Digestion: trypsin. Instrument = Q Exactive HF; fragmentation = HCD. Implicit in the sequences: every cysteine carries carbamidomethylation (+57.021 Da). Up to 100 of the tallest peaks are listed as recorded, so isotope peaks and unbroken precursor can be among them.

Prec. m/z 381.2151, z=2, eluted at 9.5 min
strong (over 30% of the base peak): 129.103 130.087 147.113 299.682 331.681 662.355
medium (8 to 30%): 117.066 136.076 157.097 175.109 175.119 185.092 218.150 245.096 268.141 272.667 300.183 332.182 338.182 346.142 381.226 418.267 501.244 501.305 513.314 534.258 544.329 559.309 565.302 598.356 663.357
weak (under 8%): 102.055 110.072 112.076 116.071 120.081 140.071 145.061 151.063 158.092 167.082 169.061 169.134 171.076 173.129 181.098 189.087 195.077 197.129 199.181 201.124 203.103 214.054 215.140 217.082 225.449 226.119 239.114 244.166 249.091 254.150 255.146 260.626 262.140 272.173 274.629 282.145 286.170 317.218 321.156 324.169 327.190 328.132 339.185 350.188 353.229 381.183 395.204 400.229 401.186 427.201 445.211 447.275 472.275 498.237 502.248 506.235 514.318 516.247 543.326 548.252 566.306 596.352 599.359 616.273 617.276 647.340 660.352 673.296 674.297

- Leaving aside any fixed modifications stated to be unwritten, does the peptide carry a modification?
  Yes, as follows: oxidation on M3.

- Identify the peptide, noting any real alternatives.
  VPM[Oxidation]TVAK - 0.99

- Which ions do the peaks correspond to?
  147.113 (y1) | 218.150 (y2) | 317.218 (y3) | 418.267 (y4) | 565.302 (y5) | 662.355 (y6) | 331.681 (y6(2+)) | 197.129 (b2) | 445.211 (b4) | 129.103 (y1-H2O) | 130.087 (y1-NH3) | 201.124 (y2-NH3) | 501.305 (y5-CH4SO) | 598.356 (y6-CH4SO) | 299.682 (y6-CH4SO(2+)) | 427.201 (b4-H2O) | 169.134 (a2) | 328.132 (internal-PM[Oxidation]T-H2O) | 346.142 (internal-PM[Oxidation]T) | 516.247 (internal-PM[Oxidation]TVA) | 300.183 (y6-CH4SO(2+) 13C) | 332.182 (y6(2+) 13C) | 566.306 (y5 13C) | 599.359 (y6-CH4SO 13C) | 663.357 (y6 13C)

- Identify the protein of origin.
  Leucine-rich repeat (LRR) family protein (At1g33600, Q9FW48, Arabidopsis thaliana), residues 431 to 437; the same sequence is also encoded elsewhere (other genes: 4).

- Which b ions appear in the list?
  b2 and b4.